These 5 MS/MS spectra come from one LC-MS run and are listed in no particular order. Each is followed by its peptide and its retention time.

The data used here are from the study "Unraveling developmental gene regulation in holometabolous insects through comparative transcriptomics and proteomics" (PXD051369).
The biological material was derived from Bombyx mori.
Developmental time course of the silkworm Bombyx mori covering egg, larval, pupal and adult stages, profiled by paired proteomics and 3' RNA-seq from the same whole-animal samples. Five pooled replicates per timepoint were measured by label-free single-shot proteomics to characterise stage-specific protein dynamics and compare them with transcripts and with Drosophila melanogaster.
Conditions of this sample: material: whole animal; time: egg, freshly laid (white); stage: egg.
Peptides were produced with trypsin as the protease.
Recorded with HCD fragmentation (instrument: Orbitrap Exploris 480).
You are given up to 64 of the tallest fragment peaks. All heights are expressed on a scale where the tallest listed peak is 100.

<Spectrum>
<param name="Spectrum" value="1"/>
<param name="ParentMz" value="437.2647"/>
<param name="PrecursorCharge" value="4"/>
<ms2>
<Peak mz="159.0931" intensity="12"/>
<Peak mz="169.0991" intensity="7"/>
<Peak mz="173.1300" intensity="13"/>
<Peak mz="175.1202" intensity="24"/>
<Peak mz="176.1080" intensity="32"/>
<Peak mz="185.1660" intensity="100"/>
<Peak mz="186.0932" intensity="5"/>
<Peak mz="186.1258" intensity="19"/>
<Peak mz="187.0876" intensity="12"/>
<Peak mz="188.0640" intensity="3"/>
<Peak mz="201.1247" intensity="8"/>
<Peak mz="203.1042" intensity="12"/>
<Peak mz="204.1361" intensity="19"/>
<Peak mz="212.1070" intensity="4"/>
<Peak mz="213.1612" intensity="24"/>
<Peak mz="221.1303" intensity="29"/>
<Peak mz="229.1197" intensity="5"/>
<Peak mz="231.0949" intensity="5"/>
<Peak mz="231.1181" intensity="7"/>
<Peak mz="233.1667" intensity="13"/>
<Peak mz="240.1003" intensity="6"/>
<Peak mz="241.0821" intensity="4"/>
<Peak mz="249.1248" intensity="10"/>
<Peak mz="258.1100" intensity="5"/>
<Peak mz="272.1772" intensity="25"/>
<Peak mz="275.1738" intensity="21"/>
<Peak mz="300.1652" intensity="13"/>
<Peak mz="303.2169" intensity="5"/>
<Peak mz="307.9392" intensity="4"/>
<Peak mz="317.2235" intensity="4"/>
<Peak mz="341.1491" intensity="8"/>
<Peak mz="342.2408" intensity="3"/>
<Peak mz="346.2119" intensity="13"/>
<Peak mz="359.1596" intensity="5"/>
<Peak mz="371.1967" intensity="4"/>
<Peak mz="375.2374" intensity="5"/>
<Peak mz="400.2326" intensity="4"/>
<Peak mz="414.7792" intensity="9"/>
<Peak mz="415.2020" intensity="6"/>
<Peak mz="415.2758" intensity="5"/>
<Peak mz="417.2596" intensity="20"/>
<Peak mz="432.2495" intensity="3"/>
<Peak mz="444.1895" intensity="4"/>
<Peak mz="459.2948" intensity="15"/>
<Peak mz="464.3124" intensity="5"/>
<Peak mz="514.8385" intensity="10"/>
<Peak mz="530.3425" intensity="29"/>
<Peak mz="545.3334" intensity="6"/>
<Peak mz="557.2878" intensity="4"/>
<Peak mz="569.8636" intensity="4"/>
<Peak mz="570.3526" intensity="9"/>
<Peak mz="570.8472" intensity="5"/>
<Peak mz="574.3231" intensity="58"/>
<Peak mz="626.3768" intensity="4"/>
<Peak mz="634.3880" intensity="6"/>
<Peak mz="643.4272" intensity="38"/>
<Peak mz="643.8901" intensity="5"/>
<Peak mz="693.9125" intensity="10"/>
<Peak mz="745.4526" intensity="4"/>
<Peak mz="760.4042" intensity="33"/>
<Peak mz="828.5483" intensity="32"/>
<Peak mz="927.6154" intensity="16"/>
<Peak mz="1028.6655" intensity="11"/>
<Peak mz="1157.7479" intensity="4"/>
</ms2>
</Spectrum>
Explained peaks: 173.1300 = internal-TV-CO | 175.1202 = y1 | 185.1660 = a2 | 201.1247 = internal-TV | 213.1612 = b2 | 221.1303 = internal-FT-CO | 240.1003 = internal-EQ-H2O | 249.1248 = internal-FT | 258.1100 = internal-EQ | 303.2169 = y2 | 341.1491 = internal-TEQ-H2O | 359.1596 = internal-TEQ | 400.2326 = y3-NH3 | 414.7792 = y6(2+) | 417.2596 = y3 | 464.3124 = y7(2+) | 514.8385 = y8(2+) | 530.3425 = y4 | 569.8636 = y9-H2O(2+) | 570.3526 = y9-NH3(2+) | 634.3880 = y10-H2O(2+) | 643.4272 = y5 | 693.9125 = y11(2+) | 828.5483 = y6 | 927.6154 = y7 | 1028.6655 = y8
Assignment: VIFTEQTVK(cam)LINKR
Estimated confidence: 0.90
RT: 74.5 min

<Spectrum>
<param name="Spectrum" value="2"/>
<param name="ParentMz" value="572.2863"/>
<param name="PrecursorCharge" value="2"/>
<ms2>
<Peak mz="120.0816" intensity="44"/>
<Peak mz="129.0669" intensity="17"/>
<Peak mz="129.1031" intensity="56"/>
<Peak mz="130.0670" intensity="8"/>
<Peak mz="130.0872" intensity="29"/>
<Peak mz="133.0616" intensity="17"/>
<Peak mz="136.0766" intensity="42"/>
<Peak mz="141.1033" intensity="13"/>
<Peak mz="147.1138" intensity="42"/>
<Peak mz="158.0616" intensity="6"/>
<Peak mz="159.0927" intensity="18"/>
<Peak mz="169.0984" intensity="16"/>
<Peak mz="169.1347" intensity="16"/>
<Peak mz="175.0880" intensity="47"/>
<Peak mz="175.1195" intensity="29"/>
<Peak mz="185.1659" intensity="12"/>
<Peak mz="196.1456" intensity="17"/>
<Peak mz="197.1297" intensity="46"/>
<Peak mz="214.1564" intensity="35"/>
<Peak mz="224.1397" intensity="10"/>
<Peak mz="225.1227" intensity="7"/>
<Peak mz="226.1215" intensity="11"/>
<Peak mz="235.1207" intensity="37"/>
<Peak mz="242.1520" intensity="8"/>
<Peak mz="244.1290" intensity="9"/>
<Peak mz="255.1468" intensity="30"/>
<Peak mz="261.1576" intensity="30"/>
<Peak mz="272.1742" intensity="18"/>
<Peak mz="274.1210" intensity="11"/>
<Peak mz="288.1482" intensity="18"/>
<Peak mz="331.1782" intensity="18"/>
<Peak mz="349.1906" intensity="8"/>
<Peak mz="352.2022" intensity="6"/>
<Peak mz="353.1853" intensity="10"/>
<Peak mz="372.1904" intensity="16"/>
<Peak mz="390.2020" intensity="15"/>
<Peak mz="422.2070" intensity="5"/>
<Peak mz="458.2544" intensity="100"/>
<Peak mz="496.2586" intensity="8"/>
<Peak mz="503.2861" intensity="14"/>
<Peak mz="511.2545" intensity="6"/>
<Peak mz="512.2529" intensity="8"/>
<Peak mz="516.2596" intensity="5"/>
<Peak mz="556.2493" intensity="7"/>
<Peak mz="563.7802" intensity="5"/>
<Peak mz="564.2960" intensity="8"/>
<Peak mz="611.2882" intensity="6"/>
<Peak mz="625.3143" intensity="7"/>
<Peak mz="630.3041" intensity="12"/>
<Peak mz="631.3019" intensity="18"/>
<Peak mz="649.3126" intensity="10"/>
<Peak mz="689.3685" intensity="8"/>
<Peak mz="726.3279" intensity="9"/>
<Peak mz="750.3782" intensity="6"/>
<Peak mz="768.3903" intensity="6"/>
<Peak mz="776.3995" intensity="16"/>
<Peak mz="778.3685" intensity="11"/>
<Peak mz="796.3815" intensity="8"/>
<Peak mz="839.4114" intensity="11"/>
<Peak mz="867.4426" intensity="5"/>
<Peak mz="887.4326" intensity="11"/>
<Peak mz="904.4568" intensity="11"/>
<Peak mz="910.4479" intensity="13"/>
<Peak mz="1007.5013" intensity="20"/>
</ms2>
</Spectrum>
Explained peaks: 120.0816 = imm(F) | 129.1031 = y1-H2O | 130.0872 = y1-NH3 | 147.1138 = y1 | 159.0927 = imm(W) | 235.1207 = b2 | 288.1482 = b3-H2O | 331.1782 = y2-H2O | 349.1906 = y2 | 496.2586 = y3 | 511.2545 = internal-PALND | 516.2596 = b5-NH3 | 611.2882 = y4 | 630.3041 = b6-H2O
Assignment: HPALNDFW(ox)K
Estimated confidence: 0.90
RT: 64.4 min

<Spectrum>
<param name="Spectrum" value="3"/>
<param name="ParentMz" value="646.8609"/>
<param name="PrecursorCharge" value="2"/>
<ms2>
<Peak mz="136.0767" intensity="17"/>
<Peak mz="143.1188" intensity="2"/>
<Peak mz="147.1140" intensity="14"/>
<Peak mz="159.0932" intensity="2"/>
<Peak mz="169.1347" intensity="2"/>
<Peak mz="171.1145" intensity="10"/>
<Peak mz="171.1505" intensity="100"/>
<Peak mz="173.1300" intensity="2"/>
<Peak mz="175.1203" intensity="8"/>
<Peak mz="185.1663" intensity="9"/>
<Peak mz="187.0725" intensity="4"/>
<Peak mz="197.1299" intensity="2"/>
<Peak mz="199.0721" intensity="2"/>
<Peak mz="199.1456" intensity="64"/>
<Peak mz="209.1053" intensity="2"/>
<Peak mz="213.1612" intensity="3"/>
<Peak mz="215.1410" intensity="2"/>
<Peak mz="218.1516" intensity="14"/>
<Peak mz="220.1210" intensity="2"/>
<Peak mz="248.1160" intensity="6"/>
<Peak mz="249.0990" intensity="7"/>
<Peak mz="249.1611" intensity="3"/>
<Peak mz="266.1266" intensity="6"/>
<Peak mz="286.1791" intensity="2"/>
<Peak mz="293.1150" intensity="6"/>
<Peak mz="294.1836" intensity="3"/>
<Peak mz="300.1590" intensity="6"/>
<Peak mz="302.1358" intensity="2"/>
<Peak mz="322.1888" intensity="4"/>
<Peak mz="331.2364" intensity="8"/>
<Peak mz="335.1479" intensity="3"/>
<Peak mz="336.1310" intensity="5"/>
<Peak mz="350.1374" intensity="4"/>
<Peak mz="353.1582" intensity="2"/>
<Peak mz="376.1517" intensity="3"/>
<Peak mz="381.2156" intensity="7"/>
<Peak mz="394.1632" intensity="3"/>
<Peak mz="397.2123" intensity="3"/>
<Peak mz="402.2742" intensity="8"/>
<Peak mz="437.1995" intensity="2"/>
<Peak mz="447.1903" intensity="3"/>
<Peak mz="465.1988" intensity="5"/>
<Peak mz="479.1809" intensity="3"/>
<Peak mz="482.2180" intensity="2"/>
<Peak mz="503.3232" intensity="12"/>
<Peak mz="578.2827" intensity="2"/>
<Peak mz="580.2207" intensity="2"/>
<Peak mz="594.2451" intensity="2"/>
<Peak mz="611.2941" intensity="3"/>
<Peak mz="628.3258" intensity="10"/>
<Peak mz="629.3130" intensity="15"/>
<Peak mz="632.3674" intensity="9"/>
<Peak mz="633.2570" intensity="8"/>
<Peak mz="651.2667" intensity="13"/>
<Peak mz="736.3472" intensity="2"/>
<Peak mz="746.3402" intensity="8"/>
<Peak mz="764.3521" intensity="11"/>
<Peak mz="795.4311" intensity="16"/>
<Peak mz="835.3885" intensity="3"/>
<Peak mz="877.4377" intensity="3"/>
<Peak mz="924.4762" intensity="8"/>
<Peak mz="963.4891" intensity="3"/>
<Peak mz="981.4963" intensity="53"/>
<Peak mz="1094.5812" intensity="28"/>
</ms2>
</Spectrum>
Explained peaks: 136.0767 = imm(Y) | 143.1188 = internal-IG-CO | 147.1140 = y1 | 171.1145 = internal-IG | 171.1505 = a2 | 185.1663 = internal-VI-CO | 187.0725 = internal-GE | 199.1456 = b2 | 213.1612 = internal-VI | 218.1516 = y2 | 286.1791 = internal-TAI | 293.1150 = internal-EY | 300.1590 = internal-IGE | 302.1358 = internal-ETA | 331.2364 = y3 | 350.1374 = internal-GEY | 376.1517 = internal-YET-H2O | 394.1632 = internal-YET | 402.2742 = y4 | 465.1988 = internal-YETA | 479.1809 = internal-GEYE | 503.3232 = y5 | 632.3674 = y6 | 795.4311 = y7 | 924.4762 = y8 | 963.4891 = y9-H2O | 981.4963 = y9 | 1094.5812 = y10
Assignment: VVIGEYETAIAK
Estimated confidence: 0.99
RT: 75.9 min

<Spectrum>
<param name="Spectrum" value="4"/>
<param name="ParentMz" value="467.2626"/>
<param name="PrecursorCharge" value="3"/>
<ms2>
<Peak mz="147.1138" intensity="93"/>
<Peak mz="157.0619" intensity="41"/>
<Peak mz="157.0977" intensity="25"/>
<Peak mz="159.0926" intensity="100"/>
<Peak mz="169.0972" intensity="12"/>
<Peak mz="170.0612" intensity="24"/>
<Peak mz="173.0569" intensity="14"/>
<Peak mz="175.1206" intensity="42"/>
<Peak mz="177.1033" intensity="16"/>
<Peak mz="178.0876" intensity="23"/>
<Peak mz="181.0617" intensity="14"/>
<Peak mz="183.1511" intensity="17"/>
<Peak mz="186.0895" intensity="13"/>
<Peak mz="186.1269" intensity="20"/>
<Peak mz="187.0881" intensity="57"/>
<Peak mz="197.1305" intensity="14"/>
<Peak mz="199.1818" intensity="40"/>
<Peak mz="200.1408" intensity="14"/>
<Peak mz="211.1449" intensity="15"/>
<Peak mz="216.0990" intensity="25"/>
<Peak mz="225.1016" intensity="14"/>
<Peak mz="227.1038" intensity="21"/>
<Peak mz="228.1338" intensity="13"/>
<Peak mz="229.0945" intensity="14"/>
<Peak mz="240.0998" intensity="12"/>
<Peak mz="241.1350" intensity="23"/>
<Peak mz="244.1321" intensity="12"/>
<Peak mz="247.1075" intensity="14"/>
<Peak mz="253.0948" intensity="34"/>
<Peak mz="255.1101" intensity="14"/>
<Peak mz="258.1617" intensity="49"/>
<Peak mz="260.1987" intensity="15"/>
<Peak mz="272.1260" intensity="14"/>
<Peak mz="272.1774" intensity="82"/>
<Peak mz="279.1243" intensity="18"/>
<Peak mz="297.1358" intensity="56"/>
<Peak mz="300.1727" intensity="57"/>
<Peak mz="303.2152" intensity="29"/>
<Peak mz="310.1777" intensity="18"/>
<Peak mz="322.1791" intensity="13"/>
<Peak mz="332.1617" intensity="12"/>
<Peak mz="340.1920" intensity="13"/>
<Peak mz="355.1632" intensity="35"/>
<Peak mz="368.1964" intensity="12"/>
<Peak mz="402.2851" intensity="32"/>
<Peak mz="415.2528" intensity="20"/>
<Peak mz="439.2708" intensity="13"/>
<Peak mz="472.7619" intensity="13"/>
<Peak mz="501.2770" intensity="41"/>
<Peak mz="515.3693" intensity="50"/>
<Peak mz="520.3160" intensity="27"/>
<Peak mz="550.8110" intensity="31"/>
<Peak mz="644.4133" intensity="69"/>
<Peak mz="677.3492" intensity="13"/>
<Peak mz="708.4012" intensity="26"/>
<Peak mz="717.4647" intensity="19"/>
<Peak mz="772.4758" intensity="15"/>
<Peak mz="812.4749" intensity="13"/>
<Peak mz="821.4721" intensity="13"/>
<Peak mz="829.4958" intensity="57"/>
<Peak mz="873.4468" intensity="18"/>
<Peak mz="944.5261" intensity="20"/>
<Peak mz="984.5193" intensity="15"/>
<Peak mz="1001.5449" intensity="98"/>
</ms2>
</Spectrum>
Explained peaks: 147.1138 = y1 | 157.0977 = internal-VG | 159.0926 = imm(W) | 173.0569 = internal-GN(deam) | 186.0895 = internal-GQ | 272.1260 = internal-VGN(deam) | 272.1774 = a2 | 300.1727 = b2 | 303.2152 = y2 | 402.2851 = y3 | 415.2528 = y7(2+) | 472.7619 = y8(2+) | 501.2770 = y9(2+) | 515.3693 = y4 | 550.8110 = y10(2+) | 644.4133 = y5 | 772.4758 = y6 | 812.4749 = y7-NH3 | 829.4958 = y7 | 944.5261 = y8 | 984.5193 = y9-NH3 | 1001.5449 = y9
Assignment: LWVGN(deam)GQEIVRK
Estimated confidence: 0.99
RT: 65.9 min

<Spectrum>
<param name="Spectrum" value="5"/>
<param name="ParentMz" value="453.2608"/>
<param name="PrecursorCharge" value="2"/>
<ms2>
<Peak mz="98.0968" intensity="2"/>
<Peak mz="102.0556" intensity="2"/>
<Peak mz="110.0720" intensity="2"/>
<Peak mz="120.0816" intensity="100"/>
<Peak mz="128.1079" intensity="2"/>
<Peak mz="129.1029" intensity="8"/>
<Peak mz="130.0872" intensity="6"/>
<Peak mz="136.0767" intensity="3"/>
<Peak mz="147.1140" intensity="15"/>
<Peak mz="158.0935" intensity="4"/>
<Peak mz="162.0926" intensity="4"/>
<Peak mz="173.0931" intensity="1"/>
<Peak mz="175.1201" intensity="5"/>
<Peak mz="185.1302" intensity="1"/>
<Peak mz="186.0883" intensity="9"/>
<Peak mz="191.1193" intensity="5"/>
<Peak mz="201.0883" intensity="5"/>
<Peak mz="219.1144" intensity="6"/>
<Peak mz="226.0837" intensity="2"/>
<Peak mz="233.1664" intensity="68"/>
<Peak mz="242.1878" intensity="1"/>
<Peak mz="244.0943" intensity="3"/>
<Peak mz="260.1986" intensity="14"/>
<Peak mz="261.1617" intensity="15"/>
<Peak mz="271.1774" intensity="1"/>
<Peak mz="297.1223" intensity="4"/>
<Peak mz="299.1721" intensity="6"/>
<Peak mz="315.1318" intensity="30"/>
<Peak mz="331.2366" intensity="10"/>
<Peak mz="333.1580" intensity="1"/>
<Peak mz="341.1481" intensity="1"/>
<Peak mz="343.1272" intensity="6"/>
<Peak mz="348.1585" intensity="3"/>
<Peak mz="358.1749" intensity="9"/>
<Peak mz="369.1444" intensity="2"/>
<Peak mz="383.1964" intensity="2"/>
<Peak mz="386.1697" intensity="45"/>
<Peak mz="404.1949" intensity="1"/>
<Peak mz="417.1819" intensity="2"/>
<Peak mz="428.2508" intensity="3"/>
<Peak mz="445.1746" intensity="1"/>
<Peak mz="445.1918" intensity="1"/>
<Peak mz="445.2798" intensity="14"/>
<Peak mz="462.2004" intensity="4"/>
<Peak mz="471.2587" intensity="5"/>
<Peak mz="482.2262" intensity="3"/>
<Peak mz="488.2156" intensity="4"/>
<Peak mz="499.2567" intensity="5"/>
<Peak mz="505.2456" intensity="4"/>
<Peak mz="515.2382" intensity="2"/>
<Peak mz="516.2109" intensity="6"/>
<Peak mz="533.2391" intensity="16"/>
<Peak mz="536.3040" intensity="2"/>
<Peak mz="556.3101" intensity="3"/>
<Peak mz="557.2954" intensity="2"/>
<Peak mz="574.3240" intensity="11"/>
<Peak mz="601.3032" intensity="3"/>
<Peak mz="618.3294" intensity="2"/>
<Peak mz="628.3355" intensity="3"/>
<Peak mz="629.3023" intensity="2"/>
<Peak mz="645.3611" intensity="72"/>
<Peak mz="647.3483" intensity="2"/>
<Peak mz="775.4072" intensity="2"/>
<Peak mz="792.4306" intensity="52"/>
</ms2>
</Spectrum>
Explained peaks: 102.0556 = imm(E) | 120.0816 = imm(F) | 129.1029 = y1-H2O | 130.0872 = y1-NH3 | 147.1140 = y1 | 158.0935 = internal-NA-CO | 173.0931 = internal-AE-CO | 185.1302 = internal-AI | 186.0883 = internal-NA | 191.1193 = internal-FA-CO | 201.0883 = internal-AE | 219.1144 = internal-FA | 226.0837 = internal-EN-H2O | 233.1664 = a2 | 242.1878 = y2-H2O | 244.0943 = internal-EN | 260.1986 = y2 | 261.1617 = b2 | 297.1223 = internal-AEN-H2O | 299.1721 = internal-NAI | 315.1318 = internal-AEN | 331.2366 = y3 | 348.1585 = internal-FAE | 386.1697 = internal-AENA | 428.2508 = y4-NH3 | 445.2798 = y4 | 462.2004 = internal-FAEN | 556.3101 = y5-H2O | 557.2954 = y5-NH3 | 574.3240 = y5 | 628.3355 = y6-NH3 | 629.3023 = b6-NH3 | 645.3611 = y6 | 775.4072 = y7-NH3 | 792.4306 = y7
Assignment: IFAENAIK
Estimated confidence: 0.99
RT: 106.7 min